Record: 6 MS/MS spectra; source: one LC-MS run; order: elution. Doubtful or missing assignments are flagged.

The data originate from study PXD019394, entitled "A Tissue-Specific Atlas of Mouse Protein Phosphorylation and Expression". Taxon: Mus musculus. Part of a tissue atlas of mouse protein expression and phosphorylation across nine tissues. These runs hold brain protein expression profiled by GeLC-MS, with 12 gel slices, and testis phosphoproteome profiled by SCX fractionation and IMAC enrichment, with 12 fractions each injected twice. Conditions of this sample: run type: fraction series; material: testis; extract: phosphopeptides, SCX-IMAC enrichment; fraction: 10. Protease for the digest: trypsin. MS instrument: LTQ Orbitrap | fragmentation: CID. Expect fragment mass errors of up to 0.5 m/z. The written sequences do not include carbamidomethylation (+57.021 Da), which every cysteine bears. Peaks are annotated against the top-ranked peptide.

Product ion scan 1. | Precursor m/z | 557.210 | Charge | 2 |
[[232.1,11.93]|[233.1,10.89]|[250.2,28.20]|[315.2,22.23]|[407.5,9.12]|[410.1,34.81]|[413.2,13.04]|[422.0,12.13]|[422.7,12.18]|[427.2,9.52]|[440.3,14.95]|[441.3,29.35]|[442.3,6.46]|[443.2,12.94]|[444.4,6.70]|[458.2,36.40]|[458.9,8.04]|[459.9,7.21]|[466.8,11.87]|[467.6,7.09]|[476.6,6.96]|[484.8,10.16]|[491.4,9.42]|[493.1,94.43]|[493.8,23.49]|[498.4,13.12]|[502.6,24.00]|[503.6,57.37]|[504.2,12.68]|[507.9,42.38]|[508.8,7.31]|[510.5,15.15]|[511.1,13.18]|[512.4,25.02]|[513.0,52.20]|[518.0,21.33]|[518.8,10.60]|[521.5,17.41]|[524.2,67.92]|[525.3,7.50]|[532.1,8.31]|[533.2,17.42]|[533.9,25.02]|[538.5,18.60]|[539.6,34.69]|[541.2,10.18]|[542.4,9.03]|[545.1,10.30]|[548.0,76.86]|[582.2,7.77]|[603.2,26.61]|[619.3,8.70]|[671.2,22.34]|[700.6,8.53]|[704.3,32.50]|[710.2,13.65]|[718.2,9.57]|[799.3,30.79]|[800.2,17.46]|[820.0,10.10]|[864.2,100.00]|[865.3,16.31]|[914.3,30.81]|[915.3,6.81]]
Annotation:
864.2	b8
493.1	y8++ or y4-H2O
548.0	prec-H2O++
410.1	y3
704.3	b7
914.3	y7
799.3	y6
250.2	y2
603.2	b6
671.2	y5
315.2	b4
800.2	y6 isotope
865.3	b8 isotope
511.1	y4
443.2	b5
232.1	y2-H2O
915.3	y7 isotope
Putative peptide: GAADKCTCCA - 99%
Calculated monoisotopic mass: 1112.4049 Da
Intensity explained: 42%
Organism: Mus musculus
Order not shown by the fragments: G1-A3, C9-A10

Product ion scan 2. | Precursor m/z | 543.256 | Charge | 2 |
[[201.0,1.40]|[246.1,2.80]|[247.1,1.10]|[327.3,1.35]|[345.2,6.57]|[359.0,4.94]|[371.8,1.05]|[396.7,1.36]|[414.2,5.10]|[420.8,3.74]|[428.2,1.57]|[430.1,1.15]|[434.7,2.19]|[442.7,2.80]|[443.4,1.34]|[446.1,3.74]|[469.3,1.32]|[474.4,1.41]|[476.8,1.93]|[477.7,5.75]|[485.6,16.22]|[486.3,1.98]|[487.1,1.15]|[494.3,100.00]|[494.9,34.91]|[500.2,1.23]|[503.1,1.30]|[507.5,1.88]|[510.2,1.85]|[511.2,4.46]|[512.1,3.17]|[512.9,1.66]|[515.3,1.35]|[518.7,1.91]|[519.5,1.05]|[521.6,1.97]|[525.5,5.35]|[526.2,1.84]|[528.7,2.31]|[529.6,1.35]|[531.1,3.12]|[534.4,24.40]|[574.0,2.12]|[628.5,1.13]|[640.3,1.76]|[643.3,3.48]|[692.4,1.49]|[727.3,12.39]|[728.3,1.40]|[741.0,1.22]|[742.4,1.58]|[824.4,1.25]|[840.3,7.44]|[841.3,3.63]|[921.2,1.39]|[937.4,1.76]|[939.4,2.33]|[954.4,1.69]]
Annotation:
494.3	prec-H3PO4++
534.4	prec-H2O++
727.3	y6
840.3	y7
345.2	y3
477.7	y8++
414.2	y4-H3PO4
359.0	b3
420.8	y7++
446.1	b4
643.3	b6-H3PO4
246.1	b2
939.4	b8
742.4	y7-H3PO4
728.3	y6 isotope
Putative peptide: MNLSKS[Phospho]PTK - 99%
Calculated monoisotopic mass: 1084.4988 Da
Intensity explained: 59%
Order not shown by the fragments: K5-S6, P7-T8

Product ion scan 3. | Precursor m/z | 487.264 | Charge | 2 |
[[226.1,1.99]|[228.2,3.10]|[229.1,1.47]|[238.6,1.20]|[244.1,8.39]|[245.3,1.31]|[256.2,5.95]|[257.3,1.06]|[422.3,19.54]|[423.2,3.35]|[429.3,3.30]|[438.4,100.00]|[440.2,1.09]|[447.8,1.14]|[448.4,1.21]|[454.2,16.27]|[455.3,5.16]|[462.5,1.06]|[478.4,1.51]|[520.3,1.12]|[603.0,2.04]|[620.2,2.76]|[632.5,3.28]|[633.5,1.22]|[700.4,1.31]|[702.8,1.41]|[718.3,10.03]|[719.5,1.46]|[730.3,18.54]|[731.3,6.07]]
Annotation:
438.4	prec-H3PO4++
422.3	b4-H3PO4
730.3	b6
454.2	y4
718.3	y6
244.1	y2
731.3	b6 isotope
256.2	b2
455.3	y4 isotope
423.2	b4-H3PO4 isotope
632.5	b6-H3PO4
228.2	a2
620.2	y6-H3PO4
633.5	b6-H3PO4 isotope
Putative peptide: RVPS[Phospho]PLPK - 99%
Calculated monoisotopic mass: 972.5158 Da
Intensity explained: 90%
Organism: Mus musculus
Order not shown by the fragments: R1-V2, P3-S4, P5-L6, P7-K8

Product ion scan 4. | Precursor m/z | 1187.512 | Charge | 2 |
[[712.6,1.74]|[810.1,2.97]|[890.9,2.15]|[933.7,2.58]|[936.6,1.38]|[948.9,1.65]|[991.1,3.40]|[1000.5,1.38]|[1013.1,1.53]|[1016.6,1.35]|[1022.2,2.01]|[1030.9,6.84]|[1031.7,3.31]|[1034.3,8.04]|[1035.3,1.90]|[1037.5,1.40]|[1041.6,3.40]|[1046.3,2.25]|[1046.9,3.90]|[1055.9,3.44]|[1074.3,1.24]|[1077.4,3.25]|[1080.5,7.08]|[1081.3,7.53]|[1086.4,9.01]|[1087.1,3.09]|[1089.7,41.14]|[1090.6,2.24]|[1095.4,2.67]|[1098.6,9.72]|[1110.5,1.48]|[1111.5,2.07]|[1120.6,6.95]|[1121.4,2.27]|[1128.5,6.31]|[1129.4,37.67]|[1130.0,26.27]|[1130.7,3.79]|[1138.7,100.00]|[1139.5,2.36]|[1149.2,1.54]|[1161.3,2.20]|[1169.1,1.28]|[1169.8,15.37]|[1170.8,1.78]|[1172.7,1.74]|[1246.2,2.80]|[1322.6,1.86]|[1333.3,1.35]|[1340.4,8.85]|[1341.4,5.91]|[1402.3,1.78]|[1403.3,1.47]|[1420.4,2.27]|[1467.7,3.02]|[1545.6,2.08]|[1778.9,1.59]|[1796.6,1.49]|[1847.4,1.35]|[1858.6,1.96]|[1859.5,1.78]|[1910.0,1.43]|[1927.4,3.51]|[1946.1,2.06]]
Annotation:
1138.7	prec-H3PO4++
1086.4	y19-H2O++
1340.4	b12
1034.3	y9
1030.9	y18++
1128.5	b10
1341.4	b12 isotope
1041.6	b9
1246.2	y11
1545.6	y14
1111.5	b10-NH3
1035.3	y9 isotope
1778.9	b17-H3PO4
Putative peptide: SPERTEEVLSPDGS[Phospho]PSKS[Phospho]PSK - 65%; else SPERTEEVLSPDGS[Phospho]PSKSPS[Phospho]K - 15%; else SPERTEEVLSPDGS[Phospho]PS[Phospho]KSPSK - 5%
Organism: Mus musculus

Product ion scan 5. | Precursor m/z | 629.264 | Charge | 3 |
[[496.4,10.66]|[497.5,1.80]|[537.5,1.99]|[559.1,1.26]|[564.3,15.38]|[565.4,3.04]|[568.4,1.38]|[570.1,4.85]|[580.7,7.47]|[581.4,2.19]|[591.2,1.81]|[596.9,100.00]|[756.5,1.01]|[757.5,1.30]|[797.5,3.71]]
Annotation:
596.9	prec-H3PO4+++
496.4	y8++
797.5	b6-H3PO4
Putative peptide: IYRS[Phospho]QS[Phospho]PHYFQSGR - 70%; else IY[Phospho]RSQS[Phospho]PHYFQSGR - 10%

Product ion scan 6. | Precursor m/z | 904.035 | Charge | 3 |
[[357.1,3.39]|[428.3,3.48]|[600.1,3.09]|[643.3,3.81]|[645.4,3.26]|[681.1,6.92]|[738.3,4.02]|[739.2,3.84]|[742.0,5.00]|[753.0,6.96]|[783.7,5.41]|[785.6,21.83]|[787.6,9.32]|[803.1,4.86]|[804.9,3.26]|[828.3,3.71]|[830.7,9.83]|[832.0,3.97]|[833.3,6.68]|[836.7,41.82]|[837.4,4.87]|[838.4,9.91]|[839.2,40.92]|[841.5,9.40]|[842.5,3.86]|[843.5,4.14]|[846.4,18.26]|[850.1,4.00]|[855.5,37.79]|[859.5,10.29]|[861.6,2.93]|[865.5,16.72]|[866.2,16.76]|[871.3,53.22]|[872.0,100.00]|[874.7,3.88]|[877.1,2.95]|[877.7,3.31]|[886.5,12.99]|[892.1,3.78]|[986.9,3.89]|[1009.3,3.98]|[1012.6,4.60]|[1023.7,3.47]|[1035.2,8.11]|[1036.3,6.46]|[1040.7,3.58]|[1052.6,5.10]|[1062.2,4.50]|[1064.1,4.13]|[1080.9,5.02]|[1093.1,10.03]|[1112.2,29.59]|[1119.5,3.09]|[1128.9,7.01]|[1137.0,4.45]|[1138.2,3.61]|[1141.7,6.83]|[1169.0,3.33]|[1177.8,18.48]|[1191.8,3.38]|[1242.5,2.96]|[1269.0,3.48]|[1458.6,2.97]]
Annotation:
871.3	prec-H3PO4+++
855.5	b24+++
785.6	b22+++
1177.8	b22++
866.2	b8-H2O or y24+++
886.5	b16-H3PO4++
1093.1	b21-H3PO4++
841.5	y9
787.6	b14++
681.1	b13-H3PO4++
803.1	b15-H3PO4++
1012.6	b18++
738.3	b14-H3PO4++
986.9	y19-H3PO4++
842.5	y9 isotope
428.3	y4
645.4	b12-H3PO4++
1119.5	y11-H2O
1458.6	b13
Putative peptide: LSKS[Phospho]GSEDEMKDADES[Phospho]PGSGDAPLK - 35%; else LS[Phospho]KSGSEDEMKDADES[Phospho]PGSGDAPLK - 30%; else LSKSGS[Phospho]EDEMKDADES[Phospho]PGSGDAPLK - 30%
Organism: Mus musculus